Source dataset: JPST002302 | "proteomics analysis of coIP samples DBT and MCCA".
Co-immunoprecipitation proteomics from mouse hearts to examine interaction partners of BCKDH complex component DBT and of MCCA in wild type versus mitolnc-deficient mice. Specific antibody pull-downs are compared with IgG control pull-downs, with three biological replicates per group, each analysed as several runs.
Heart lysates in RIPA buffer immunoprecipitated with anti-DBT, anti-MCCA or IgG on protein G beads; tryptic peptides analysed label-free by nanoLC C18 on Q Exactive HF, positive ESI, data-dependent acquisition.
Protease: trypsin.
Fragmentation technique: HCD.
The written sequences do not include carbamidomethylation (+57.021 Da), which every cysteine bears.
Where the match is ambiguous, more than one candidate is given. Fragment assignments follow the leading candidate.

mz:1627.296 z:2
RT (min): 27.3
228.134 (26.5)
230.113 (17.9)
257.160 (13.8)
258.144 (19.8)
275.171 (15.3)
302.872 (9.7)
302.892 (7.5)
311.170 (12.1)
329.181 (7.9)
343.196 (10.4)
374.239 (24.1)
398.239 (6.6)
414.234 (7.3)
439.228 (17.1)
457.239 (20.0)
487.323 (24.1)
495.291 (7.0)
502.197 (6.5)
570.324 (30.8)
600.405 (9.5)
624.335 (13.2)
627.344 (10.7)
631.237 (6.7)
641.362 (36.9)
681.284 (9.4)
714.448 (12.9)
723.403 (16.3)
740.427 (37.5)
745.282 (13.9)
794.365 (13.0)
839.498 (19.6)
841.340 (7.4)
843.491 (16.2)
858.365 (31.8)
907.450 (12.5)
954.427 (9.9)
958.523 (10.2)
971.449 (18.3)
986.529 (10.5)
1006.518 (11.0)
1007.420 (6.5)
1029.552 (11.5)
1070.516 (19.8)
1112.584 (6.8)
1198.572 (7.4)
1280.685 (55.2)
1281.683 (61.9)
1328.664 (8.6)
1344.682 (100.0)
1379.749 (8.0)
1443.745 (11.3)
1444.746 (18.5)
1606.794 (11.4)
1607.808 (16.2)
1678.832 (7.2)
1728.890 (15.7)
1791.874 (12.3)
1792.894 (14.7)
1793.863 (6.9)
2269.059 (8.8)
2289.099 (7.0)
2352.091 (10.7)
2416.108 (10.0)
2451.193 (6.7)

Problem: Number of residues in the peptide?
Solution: Peptide length = 31 residues.

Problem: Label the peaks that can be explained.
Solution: y2+ +QK 275.171 | y3+ +V 374.239 | y4+ +I 487.323 | y5+ +I 600.405 | y6+ +N 714.448 | y7+ +E 843.491 | y8+ +D 958.523 | y9+ +A 1029.552 | y12+ +PAM[Oxidation] 1344.682 | y13+ +V 1443.745 | y14+ +Y 1606.794 | y17+ +GGA 1791.874 | b2+ +NI 228.134 | b3+ +T 329.181 | b4+ +Q 457.239 | b5+ +I 570.324 | b6+ +A 641.362 | b7+ +V 740.427 | b8+ +V 839.498 | b9+ +M[Oxidation] 986.529 | y2-H2O+ 257.160 | y2-NH3+ 258.144 | y12-CH4SO+ 1280.685 | y13-CH4SO+ 1379.749 | b3-H2O+ 311.170 | b4-H2O+ 439.228 | b6-NH3+ 624.335 | b7-NH3+ 723.403 | b11-H2O+ 1112.584 | int. TQ 230.113 | int. ITQ 343.196 | int. TQIA 414.234 | int. PAM[Oxidation]AD 502.197 | int. PAM[Oxidation]ADE 631.237 | y12-CH4SO+ 13C 1281.683 | y13+ 13C 1444.746 | y14+ 13C 1607.808

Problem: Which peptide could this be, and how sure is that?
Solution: NITQIAVVM[Oxidation]GSCTAGGAYVPAM[Oxidation]ADENIIVQK (prob. 99%)

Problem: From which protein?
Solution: Methylcrotonoyl-CoA carboxylase beta chain, mitochondrial (Mccc2, Q3ULD5), residues 205 to 235.

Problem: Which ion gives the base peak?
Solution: The ion y12+ accounts for m/z 1344.682: the last 12 residues (PAMADENIIVQK), charge 1+.